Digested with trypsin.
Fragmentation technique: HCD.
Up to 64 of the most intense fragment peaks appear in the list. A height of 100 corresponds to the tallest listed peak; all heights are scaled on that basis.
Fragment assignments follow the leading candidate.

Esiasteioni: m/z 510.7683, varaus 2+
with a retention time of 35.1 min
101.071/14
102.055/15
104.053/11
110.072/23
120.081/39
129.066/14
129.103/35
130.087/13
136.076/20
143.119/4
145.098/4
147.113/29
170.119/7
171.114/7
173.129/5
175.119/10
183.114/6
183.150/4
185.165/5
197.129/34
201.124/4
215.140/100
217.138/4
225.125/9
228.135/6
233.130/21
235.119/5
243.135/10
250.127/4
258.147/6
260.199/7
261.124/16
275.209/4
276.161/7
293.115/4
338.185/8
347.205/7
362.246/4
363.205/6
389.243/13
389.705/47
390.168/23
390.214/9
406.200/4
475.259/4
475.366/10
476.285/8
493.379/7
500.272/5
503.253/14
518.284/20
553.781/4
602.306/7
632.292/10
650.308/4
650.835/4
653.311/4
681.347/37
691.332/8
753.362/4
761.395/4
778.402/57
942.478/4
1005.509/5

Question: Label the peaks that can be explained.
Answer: y_1 +K = 147.113, y_2 +E = 276.161, y_3 +L = 389.243, y_4 +E = 518.284, y_5 +Y = 681.347, y_6 +P = 778.402, y_6^2 = 389.705, b_2 +EI = 243.135, b_4 +PY = 503.253, b_5 +E = 632.292, y_1-H2O = 129.103, y_1-NH3 = 130.087, y_2-H2O = 258.147, y_4-H2O = 500.272, b_2-H2O = 225.125, a_1 = 102.055, a_2 = 215.140, a_4 = 475.259, int. PY-CO = 233.130, int. PY = 261.124, int. YE = 293.115, int. PYE = 390.168, int. YEL = 406.200, Imm-Y = 136.076

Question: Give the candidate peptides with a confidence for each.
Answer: EIPYELEK (prob. 99%)

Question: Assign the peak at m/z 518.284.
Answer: Peak at m/z 518.284, assigned y_4: the last 4 residues (ELEK), charge 1+.